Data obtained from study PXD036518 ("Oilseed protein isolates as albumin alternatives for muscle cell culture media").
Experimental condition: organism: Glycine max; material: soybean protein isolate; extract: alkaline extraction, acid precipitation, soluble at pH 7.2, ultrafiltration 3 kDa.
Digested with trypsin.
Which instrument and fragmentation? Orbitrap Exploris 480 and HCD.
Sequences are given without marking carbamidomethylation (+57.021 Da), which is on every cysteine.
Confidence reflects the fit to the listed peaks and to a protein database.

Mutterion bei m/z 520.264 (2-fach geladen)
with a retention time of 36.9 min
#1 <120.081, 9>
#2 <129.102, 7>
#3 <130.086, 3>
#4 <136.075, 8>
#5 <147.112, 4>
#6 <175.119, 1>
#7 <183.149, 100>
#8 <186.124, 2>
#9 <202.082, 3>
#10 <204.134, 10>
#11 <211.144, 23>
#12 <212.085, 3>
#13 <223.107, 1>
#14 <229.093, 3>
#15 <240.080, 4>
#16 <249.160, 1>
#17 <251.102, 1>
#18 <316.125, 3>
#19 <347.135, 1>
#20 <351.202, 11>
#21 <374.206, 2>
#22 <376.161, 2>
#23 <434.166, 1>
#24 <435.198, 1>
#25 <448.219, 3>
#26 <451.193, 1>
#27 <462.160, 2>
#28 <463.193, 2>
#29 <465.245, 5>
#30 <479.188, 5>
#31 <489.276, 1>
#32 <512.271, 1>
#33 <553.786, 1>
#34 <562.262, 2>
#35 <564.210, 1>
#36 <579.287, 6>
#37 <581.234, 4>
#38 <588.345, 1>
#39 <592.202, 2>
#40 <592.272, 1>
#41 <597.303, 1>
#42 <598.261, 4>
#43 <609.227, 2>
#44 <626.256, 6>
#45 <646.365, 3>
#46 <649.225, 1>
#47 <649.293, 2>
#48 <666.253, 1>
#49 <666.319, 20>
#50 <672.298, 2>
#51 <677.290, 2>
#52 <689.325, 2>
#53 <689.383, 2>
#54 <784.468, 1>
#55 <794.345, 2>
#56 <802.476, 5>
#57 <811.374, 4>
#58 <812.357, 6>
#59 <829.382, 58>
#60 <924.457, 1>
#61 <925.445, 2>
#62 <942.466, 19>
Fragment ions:
147.11 → y1
204.13 → y2
351.20 → y3
465.25 → y4
579.29 → y5
666.32 → y6
829.38 → y7
942.47 → y8
211.14 → b2
374.21 → b3
689.33 → b6
129.10 → y1-H2O
130.09 → y1-NH3
186.12 → y2-H2O
448.22 → y4-NH3
562.26 → y5-NH3
649.29 → y6-NH3
811.37 → y7-H2O
812.36 → y7-NH3
924.46 → y8-H2O
925.45 → y8-NH3
672.30 → b6-NH3
183.15 → a2
202.08 → int SN
223.11 → int YS-CO
229.09 → int NN
251.10 → int YS
316.13 → int SNN
376.16 → int NNF
463.19 → int SNNF
479.19 → int YSNN
120.08 → F immonium
136.08 → Y immonium
Ranking:
- PIYSNNFGK (confidence 99%)
Mods: none
Molecular formula: C48H70N12O14
Theoretical neutral mass: 1038.5134 Da
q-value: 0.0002
Precursor neutral mass: 1038.513 Da
Order not fixed by the main ion series: none